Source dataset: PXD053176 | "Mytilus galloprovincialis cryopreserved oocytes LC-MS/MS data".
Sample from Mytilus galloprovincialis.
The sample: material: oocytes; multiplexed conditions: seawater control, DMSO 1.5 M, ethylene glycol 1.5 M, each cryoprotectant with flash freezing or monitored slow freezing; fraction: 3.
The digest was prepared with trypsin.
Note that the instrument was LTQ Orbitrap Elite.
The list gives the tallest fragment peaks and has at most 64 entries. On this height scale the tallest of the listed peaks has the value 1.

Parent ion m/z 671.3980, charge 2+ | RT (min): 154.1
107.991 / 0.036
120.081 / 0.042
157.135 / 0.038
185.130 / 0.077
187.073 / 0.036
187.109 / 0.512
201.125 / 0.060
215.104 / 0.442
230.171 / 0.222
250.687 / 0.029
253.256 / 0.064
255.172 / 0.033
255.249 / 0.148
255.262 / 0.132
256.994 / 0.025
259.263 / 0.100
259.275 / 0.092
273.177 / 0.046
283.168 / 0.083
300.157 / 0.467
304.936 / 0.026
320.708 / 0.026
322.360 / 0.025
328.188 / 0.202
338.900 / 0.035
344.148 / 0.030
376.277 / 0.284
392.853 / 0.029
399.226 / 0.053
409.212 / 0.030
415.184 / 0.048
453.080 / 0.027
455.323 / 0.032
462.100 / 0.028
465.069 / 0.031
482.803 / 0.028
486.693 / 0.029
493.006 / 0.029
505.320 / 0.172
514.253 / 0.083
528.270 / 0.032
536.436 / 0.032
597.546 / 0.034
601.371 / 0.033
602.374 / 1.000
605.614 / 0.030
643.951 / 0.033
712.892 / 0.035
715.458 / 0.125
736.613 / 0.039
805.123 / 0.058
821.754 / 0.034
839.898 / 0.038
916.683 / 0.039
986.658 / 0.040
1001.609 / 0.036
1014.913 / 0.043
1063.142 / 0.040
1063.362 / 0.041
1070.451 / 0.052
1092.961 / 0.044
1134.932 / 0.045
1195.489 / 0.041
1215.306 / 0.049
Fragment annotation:
376.277	y1 +K(+229.16)
505.320	y2 +E
602.374	y3 +P
715.458	y4 +I
215.104	b2 +DV
328.188	b3 +L
399.226	b4 +A
514.253	b5 +D
187.109	a2
157.135	internal LA-CO
185.130	internal LA
187.073	internal AD
300.157	internal LAD
230.171	whole tag
ID: DVLADLIPEK(+229.16)
Assignment confidence: 99%
Competing matches: none found
Elemental formula: C58[13C]4H105N12[15N]O19
Monoisotopic mass: 1340.7754 Da
Error: +4.5 ppm
Bonds covered: 8 of 9
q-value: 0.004
Measured neutral mass: 1340.781 Da